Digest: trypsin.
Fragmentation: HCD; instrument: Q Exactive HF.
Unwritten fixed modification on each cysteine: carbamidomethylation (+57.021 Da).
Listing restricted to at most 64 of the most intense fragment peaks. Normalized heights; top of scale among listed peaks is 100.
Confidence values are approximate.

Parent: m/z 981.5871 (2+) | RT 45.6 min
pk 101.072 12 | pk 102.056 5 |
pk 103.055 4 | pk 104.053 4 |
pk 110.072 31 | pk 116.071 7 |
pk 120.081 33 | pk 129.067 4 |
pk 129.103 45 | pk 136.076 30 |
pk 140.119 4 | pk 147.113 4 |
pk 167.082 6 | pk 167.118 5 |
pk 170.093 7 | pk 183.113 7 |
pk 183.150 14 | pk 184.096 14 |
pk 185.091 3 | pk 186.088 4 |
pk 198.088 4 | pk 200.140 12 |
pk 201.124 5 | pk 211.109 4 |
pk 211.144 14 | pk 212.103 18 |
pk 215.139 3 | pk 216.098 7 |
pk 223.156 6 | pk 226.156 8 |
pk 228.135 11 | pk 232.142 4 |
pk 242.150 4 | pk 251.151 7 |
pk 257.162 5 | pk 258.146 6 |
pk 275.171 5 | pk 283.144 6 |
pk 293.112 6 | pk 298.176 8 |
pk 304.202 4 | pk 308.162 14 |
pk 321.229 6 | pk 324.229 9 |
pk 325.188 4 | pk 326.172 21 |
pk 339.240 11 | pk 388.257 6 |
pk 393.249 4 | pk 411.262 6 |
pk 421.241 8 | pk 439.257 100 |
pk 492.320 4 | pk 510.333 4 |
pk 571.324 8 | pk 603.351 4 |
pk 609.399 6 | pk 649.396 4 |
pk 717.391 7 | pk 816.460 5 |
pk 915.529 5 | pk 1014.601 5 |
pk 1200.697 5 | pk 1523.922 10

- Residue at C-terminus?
  Lysine, written K.

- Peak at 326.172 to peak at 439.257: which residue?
  Peak-to-peak difference 113.085; matches leucine or isoleucine (L/I), residue mass 113.084.

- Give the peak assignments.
  147.113: y1, 275.171: y2, 388.257: y3, 603.351: y5, 717.391: y6, 816.460: y7, 915.529: y8, 1014.601: y9, 1200.697: y11, 1523.922: y14, 326.172: b2, 439.257: b3, 649.396: b5, 129.103: y1-18, 257.162: y2-18, 258.146: y2-17, 308.162: b2-18, 201.124: a1, 298.176: a2, 411.262: a3, 324.229: IPL internal, 510.333: PLLSV internal, 609.399: PLLSVV internal, 101.072: immonium Q

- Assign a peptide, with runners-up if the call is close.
  K[+100.0160]PIPLLSVVVVNSQLQK
Reliability: 99%

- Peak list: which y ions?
  y1, y2, y3, y5, y6, y7, y8, y9, y11 and y14.

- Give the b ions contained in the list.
  b2, b3 and b5.

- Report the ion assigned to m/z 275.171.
  What appears at m/z 275.171 is y2, namely the last 2 residues (QK), charge 1+.